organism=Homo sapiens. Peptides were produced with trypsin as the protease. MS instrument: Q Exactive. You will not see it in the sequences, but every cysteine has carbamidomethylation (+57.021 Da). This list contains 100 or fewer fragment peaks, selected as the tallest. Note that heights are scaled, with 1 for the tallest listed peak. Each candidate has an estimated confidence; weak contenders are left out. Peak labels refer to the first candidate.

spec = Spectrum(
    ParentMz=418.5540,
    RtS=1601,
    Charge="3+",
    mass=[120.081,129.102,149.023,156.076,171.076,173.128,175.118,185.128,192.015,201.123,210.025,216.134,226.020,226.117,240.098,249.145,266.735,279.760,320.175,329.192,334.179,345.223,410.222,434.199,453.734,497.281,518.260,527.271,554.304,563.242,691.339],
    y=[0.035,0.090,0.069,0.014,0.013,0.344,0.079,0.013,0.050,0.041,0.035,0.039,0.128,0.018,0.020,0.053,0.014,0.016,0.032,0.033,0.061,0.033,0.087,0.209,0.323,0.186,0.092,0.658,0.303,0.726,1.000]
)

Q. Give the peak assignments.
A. 175.118 [y1 +R], 434.199 [y4 +GSD], 563.242 [y5 +E], 691.339 [y6 +K], 410.222 [y7^2+ +K], 453.734 [y8^2+ +S], 527.271 [y9^2+ +F], 201.123 [b2 +SI], 518.260 [y9-18^2+], 173.128 [a2], 216.134 [internal-SK], 120.081 [immonium F]

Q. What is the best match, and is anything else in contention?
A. SIFSKKEGSDR - almost certain

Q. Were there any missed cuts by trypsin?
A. 2 found, after K5 and K6.

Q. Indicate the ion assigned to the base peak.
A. The identity of the m/z 691.339 peak is y6: the last 6 residues (KEGSDR), charge 1+.